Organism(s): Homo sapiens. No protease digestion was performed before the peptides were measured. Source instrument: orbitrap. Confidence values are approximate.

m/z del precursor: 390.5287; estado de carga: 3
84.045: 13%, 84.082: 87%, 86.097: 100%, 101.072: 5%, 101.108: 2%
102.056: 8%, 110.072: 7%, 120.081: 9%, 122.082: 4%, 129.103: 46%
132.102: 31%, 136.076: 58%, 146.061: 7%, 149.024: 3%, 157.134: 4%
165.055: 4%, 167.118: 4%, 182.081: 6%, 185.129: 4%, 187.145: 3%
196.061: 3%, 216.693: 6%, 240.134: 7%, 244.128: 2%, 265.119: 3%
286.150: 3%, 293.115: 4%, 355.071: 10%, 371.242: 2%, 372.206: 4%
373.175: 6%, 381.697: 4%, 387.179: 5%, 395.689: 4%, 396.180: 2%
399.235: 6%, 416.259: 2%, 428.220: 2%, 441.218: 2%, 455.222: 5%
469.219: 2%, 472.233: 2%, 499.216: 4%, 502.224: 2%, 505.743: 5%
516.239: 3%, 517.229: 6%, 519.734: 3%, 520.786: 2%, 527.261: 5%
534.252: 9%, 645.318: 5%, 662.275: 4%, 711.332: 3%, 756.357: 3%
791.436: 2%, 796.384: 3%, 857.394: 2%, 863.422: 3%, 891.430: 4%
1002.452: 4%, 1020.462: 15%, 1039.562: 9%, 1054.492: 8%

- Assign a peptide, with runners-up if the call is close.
  1. KEDGSKYETI [0.99]

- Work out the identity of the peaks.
  84.045 (imm. E-H2O), 84.082 (imm. K-NH3), 86.097 (imm. L/I), 101.108 (a1), 102.056 (imm. E), 132.102 (y1), 136.076 (imm. Y), 240.134 (b2-H2O), 265.119 (int(YE-CO)), 293.115 (int(YE)), 373.175 (b3), 395.689 (b7-H2O 2+), 396.180 (b7-NH3 2+), 469.219 (b8 2+), 499.216 (b5-H2O), 517.229 (b5), 519.734 (b9 2+), 645.318 (b6), 1020.462 (b9-H2O)

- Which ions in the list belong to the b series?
  b3, b5, b6, b8 and b9.

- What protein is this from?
  Activity-dependent neuroprotector homeobox protein (ADNP, Q9H2P0), residues 930 to 939.

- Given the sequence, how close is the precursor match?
  The calculated m/z is 390.5277, so the error is +2.6 ppm.

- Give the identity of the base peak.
  The identity of the m/z 86.097 peak is imm. L/I: the immonium ion of leucine or isoleucine.